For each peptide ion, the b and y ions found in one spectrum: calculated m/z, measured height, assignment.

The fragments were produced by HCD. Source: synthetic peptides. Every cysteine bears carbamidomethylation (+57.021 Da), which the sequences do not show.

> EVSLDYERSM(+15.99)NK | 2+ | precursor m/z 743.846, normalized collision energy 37
147.113 27 y1
229.118 100 b2
261.156 30 y2
316.150 100 b3
408.191 5 y3
429.234 1 b4
472.219 21 y7 2+
495.223 12 y4
529.732 12 y8 2+
544.261 4 b5
586.274 14 y9 2+
629.790 42 y10 2+
651.324 21 y5
679.324 10 y11 2+
780.367 23 y6
943.430 44 y7
992.468 7 b8
1058.457 63 y8
1079.500 7 b9
1171.541 19 y9
1226.536 4 b10
1258.573 52 y10
1340.579 3 b11

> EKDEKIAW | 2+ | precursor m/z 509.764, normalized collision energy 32
205.097 100 y1
258.145 4 b2
276.134 50 y2
373.172 21 b3
389.218 4 y3
407.719 3 b7 2+
445.243 18 y7 2+
502.214 5 b4
517.313 11 y4
630.309 8 b5
646.356 10 y5
743.393 13 b6
761.383 34 y6
814.430 23 b7

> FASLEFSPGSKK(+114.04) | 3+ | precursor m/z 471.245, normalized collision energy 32
219.113 21 b2
261.156 10 y1
306.145 11 b3
315.682 45 y5 2+
359.198 4 y6 2+
389.251 11 y2
476.283 21 y3
533.304 29 y4
548.271 10 b5
630.357 100 y5
695.340 2 b6
717.389 20 y6
864.457 10 y7
993.500 5 y8

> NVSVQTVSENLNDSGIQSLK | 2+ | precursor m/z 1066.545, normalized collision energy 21
214.119 20 b2
347.229 20 y3
475.287 30 y4
528.278 20 b5
629.325 20 b6
728.394 30 b7
732.425 10 y7
847.452 10 y8
866.939 10 y16 2+
916.473 10 y17 2+
959.989 20 y18 2+
961.495 40 y9
1074.579 20 y10
1171.595 20 b11
1188.622 30 y11
1317.664 20 y12
1404.697 100 y13
1503.765 20 y14
1604.813 30 y15
1732.871 20 y16

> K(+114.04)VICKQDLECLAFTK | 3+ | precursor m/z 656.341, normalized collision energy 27
147.113 17 y1
248.160 17 y2
342.214 22 b2
370.194 4 y6 2+
395.229 16 y3
436.245 5 b6 2+
455.298 20 b3
466.266 17 y4
493.758 24 b7 2+
550.300 15 b8 2+
579.350 14 y5
614.821 10 b9 2+
615.328 15 b4
676.848 14 y11 2+
694.837 7 b10 2+
739.381 36 y6
743.423 11 b5
751.379 15 b11 2+
756.863 37 y12 2+
786.897 13 b12 2+
813.405 100 y13 2+
860.431 8 b13 2+
862.939 19 y14 2+
868.423 52 y7
910.955 5 b14 2+
981.507 19 y8
986.509 9 b7
1096.534 22 y9
1224.593 9 y10